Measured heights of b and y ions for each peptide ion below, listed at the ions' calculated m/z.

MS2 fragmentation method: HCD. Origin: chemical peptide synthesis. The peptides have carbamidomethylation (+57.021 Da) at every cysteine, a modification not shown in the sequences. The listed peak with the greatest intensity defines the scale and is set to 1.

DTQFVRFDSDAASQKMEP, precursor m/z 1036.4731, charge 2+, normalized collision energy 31
Peak: 217.082 / 0.10 b2;
Peak: 345.140 / 0.71 b3;
Peak: 492.209 / 0.90 b4;
Peak: 591.277 / 0.31 b5;
Peak: 741.338 / 0.19 y13++;
Peak: 790.872 / 0.18 y14++;
Peak: 864.406 / 0.19 y15++;
Peak: 928.436 / 0.06 y16++;
Peak: 978.960 / 0.08 y17++;
Peak: 1481.669 / 1.00 y13;
Peak: 1580.737 / 0.27 y14;
Peak: 1727.806 / 0.06 y15

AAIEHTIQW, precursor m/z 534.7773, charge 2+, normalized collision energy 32
Peak: 143.081 / 0.30 b2;
Peak: 205.097 / 1.00 y1;
Peak: 333.156 / 0.11 y2;
Peak: 522.267 / 0.31 b5;
Peak: 623.315 / 0.84 b6;
Peak: 684.346 / 0.06 y5;
Peak: 736.399 / 0.50 b7;
Peak: 813.389 / 0.07 y6;
Peak: 864.457 / 0.59 b8;
Peak: 926.473 / 0.11 y7;
Peak: 997.510 / 0.06 y8

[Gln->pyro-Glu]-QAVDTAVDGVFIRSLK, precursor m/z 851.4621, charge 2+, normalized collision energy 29
Peak: 147.113 / 0.19 y1;
Peak: 260.197 / 0.05 y2;
Peak: 282.145 / 0.15 b3;
Peak: 347.229 / 0.10 y3;
Peak: 397.172 / 0.18 b4;
Peak: 460.290 / 0.07 y8++;
Peak: 498.219 / 0.60 b5;
Peak: 503.330 / 0.24 y4;
Peak: 517.803 / 0.04 y9++;
Peak: 567.338 / 0.08 y10++;
Peak: 569.257 / 0.43 b6;
Peak: 602.856 / 0.09 y11++;
Peak: 616.414 / 0.14 y5;
Peak: 653.380 / 0.50 y12++;
Peak: 668.325 / 0.25 b7;
Peak: 710.893 / 0.21 y13++;
Peak: 760.428 / 0.09 y14++;
Peak: 763.482 / 0.49 y6;
Peak: 783.352 / 0.03 b8;
Peak: 840.373 / 0.08 b9;
Peak: 862.551 / 0.09 y7;
Peak: 919.572 / 0.79 y8;
Peak: 939.442 / 0.04 b10;
Peak: 1034.599 / 1.00 y9;
Peak: 1133.668 / 0.58 y10;
Peak: 1204.705 / 0.34 y11;
Peak: 1305.753 / 0.07 y12;
Peak: 1355.695 / 0.04 b13;
Peak: 1420.779 / 0.06 y13;
Peak: 1555.812 / 0.10 b15